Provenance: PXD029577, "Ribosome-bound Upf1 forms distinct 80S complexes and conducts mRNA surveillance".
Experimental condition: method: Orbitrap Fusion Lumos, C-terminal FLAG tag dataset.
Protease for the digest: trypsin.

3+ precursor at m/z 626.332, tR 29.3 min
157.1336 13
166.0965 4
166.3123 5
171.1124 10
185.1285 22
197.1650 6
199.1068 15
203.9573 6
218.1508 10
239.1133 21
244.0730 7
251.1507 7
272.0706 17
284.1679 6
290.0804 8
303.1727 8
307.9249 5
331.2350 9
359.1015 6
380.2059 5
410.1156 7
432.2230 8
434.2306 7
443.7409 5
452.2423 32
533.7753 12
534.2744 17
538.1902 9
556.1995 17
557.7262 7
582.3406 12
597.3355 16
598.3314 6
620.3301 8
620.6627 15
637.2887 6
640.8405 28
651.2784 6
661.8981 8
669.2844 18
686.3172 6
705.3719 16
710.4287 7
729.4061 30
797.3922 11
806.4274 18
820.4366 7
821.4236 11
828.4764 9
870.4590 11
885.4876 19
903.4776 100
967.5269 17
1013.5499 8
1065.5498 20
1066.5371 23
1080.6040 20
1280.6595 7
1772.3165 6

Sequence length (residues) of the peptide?
A total of 16 residues.

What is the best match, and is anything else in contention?
HTSDDLKLEQLHELAK, probability 99%

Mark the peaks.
[(239.1133, "b(2)"), (1080.6040, "y(9)"), (669.2844, "b(6)"), (967.5269, "y(8)"), (556.1995, "b(5)"), (597.3355, "y(5)"), (620.6627, "p-17^3"), (821.4236, "b(14)-18^2"), (870.4590, "y(15)^2"), (797.3922, "b(7)"), (218.1508, "y(2)"), (331.2350, "y(3)"), (538.1902, "b(5)-18"), (620.3301, "p-18^3"), (1280.6595, "b(11)"), (710.4287, "y(6)"), (651.2784, "b(6)-18")]